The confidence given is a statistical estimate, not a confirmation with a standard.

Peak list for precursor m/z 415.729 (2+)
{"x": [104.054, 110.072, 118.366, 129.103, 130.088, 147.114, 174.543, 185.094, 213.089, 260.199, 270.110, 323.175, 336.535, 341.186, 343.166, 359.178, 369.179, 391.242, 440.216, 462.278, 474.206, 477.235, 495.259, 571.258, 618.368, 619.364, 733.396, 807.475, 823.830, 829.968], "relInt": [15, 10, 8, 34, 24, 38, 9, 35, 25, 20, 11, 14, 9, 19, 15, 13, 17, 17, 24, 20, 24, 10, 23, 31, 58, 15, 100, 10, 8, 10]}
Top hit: PDGVAMIK
Confidence in the match: 99%
Modified residues: none | Chemical formula: C36H63N9O11S | Explained intensity: 77% | Backbone bonds with an ion: 7 of 7 | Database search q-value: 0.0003 | Precursor neutral mass: 829.443 Da | Residues the ladder does not order: none
Fragment matches:
147.114  y1
260.199  y2
391.242  y3
462.278  y4
618.368  y6
733.396  y7
213.089  b2
270.110  b3
369.179  b4
440.216  b5
571.258  b6
129.103  y1-H2O
130.088  y1-NH3
185.094  a2
341.186  a4
343.166  internal-DGVA
359.178  internal-GVAM
104.054  imm M

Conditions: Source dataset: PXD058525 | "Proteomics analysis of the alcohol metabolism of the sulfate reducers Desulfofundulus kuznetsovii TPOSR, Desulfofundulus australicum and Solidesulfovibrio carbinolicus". Recorded for this sample: material: cells; genotype: wild type; treatment: electron donor: ethanol; dose: 20 mM; medium: sulfate basal medium with cobalt and vitamin B12; time: mid-exponential phase. The proteins underwent trypsin digestion. How were the spectra acquired? On Orbitrap Exploris 480, using HCD.